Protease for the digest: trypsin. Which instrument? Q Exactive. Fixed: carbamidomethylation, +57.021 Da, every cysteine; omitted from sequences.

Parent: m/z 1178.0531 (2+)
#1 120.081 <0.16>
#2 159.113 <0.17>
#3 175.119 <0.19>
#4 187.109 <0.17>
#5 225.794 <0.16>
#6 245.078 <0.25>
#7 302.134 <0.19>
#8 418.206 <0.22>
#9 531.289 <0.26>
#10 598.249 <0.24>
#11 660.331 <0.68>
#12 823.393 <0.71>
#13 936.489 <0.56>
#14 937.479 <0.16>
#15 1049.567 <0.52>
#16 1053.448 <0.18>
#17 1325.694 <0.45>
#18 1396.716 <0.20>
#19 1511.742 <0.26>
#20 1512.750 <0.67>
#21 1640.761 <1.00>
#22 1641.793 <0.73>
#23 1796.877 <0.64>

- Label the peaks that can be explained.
  175.119: y1; 418.206: y3; 531.289: y4; 660.331: y5; 823.393: y6; 936.489: y7; 1049.567: y8; 1325.694: y10; 1396.716: y11; 1511.742: y12; 1640.761: y13; 1796.877: y15; 187.109: b2; 302.134: b3; 598.249: b6-H2O; 159.113: a2; 245.078: internal-DE; 120.081: immonium F

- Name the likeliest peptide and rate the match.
  SVDEQGVEDAFELLYEINER (secure)

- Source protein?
  Coatomer subunit beta' (A0A3Q7GZL9), residues 505 to 524.

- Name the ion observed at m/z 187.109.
  The identity of the m/z 187.109 peak is b2: the first 2 residues (SV), charge 1+.

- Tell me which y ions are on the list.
  y1, y3, y4, y5, y6, y7, y8, y10, y11, y12, y13 and y15.